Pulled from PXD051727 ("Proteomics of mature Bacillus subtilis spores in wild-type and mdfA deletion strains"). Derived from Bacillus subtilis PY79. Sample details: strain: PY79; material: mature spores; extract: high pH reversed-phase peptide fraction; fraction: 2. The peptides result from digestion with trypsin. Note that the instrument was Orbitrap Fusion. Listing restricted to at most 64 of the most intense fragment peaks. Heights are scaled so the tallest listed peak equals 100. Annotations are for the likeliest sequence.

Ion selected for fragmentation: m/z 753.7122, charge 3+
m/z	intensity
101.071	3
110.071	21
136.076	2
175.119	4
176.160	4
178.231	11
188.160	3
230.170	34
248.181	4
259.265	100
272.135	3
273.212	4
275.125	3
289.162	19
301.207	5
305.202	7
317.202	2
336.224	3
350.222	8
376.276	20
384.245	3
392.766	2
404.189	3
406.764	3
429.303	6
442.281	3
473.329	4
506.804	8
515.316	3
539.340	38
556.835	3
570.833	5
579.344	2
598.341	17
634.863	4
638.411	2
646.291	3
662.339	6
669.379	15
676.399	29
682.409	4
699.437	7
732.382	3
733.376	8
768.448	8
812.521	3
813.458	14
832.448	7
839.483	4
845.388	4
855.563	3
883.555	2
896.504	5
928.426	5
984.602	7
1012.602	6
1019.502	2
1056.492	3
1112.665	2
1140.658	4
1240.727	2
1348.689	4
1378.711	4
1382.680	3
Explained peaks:
110.071 → imm. H
136.076 → imm. Y
230.170 → cleaved tag
273.212 → a1
301.207 → b1
376.276 → y1
384.245 → b2-64
539.340 → y2
598.341 → b4-64
662.339 → b4
669.379 → b5-64
676.399 → y3
732.382 → prec-64^3
733.376 → b5
768.448 → b6-64
813.458 → y4
832.448 → b6
839.483 → b7-64
896.504 → b8-64
1382.680 → b13-64
Peptide candidates:
#1 [TMT6plex]-AM[Oxidation]VN[Deamidated]AVAGANEGDHHYK[TMT6plex], probability 95%
Mass error: -0.3 ppm | Matched intensity: 46% | Bond coverage: 8 of 16 | Species: Bacillus subtilis